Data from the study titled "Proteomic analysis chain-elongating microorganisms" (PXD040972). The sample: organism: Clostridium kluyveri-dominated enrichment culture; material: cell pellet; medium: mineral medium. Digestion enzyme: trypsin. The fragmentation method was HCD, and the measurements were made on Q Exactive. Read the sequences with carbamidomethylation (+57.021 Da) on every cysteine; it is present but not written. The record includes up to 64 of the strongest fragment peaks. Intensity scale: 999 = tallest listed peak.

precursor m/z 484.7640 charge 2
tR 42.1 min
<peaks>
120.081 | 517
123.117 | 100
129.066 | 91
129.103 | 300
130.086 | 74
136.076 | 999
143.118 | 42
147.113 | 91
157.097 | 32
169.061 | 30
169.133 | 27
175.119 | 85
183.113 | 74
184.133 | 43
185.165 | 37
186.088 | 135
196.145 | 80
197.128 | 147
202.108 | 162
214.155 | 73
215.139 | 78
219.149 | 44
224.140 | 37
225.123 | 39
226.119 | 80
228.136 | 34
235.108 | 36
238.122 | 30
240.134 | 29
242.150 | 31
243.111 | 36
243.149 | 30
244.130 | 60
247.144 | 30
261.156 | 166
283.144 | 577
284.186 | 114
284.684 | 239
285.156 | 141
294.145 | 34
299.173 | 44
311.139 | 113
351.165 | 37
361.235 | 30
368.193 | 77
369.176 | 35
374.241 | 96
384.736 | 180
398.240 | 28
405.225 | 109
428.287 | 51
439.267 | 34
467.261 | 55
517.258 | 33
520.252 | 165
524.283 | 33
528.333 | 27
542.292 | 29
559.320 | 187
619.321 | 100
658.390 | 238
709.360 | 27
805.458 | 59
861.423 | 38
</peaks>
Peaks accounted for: 147.113 = y1 +K | 261.156 = y2 +N | 374.241 = y3 +L | 559.320 = y5 +GQ | 658.390 = y6 +V | 805.458 = y7 +F | 311.139 = b2 +YF | 129.103 = y1-H2O | 130.086 = y1-NH3 | 244.130 = y2-NH3 | 542.292 = y5-NH3 | 283.144 = a2 | 157.097 = internal-VG | 186.088 = internal-GQ | 214.155 = internal-QL-CO | 219.149 = internal-FV-CO | 228.136 = internal-LN | 242.150 = internal-QL | 247.144 = internal-FV | 285.156 = internal-VGQ | 299.173 = internal-GQL | 398.240 = internal-VGQL | 120.081 = imm F | 136.076 = imm Y
Top hit: YFVGQLNK
How sure: very strong, 99%
Also possible: none found
Modified residues: none; Formula: C46H69N11O12; Mass error: +0.8 ppm; Bonds covered: 6 of 7; Stretches of unproven order: G4-Q5